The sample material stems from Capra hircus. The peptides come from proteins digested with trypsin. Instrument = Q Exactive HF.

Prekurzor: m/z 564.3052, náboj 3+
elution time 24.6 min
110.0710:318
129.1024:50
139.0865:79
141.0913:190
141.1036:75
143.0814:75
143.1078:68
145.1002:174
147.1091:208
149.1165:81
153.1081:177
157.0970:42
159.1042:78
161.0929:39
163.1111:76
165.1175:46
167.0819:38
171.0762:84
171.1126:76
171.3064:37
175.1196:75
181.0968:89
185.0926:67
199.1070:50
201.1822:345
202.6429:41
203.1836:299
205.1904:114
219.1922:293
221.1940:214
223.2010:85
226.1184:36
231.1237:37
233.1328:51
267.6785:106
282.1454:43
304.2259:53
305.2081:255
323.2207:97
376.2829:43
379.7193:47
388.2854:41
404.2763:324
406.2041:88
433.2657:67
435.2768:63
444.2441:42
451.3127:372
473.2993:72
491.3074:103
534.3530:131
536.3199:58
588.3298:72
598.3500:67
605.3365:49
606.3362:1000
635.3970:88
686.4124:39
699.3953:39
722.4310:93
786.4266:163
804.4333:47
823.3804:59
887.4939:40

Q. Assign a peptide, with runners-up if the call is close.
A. (itraq8)-VSDPTTSTM(ox)K(itraq8)
Conf.: confident, 99%
Alternative assignments: none

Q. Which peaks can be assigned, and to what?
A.
305.2081 whole tag
376.2829 a1
404.2763 b1
444.2441 y5++
451.3127 y1
473.2993 b2-H2O
491.3074 b2
534.3530 y2-CH4SO
588.3298 b3-H2O
598.3500 y2
606.3362 b3
635.3970 y3-CH4SO
699.3953 y3
722.4310 y4-CH4SO
786.4266 y4
804.4333 b5

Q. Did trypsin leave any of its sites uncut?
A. The peptide contains none.

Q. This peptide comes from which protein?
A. Collagen type XII alpha 1 chain (COL12A1, A0A452F8J7), residues 819 to 828.

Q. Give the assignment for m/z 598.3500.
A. Identity of m/z 598.3500: y2 - the last 2 residues (MK), charge 1+.